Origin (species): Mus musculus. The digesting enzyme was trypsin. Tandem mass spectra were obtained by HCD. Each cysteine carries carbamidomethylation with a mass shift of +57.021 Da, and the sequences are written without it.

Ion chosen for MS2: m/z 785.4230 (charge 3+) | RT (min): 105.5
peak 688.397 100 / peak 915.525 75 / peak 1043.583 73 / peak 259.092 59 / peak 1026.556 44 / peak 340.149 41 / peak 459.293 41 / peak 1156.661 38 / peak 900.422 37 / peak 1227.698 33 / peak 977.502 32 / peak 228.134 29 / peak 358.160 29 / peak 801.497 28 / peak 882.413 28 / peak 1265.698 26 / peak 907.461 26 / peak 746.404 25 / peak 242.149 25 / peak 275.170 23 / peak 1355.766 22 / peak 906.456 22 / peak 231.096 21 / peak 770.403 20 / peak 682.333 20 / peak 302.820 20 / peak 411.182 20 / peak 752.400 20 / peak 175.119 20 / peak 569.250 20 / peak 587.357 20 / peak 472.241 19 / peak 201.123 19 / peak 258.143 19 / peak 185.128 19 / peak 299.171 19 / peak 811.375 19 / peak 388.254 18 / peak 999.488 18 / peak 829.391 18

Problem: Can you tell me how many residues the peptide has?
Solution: The peptide has 22 residues.

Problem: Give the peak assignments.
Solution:
275.17 y2
388.25 y3
459.29 y4
587.36 y5
688.40 y6
915.53 y8
1043.58 y9
1156.66 y10
1227.70 y11
1355.77 y12
259.09 b2
358.16 b3
829.39 b8
900.42 b9
999.49 b10
258.14 y2-NH3
1026.56 y9-NH3
340.15 b3-H2O
411.18 b4-H2O
569.25 b6-H2O
682.33 b7-H2O
811.38 b8-H2O
882.41 b9-H2O
231.10 a2
185.13 int(AI)
228.13 int(VQ)
242.15 int(IQ)
299.17 int(AVQ)

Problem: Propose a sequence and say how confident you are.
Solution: {"EEVAGTLEAVQAIQNITQALQK": 0.99}

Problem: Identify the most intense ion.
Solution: Ion y6 is the peak at m/z 688.397: the last 6 residues (TQALQK), charge 1+.

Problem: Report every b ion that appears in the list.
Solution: b2, b3, b8, b9 and b10.

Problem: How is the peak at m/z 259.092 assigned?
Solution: The m/z 259.092 peak is b2, meaning the first 2 residues (EE), charge 1+.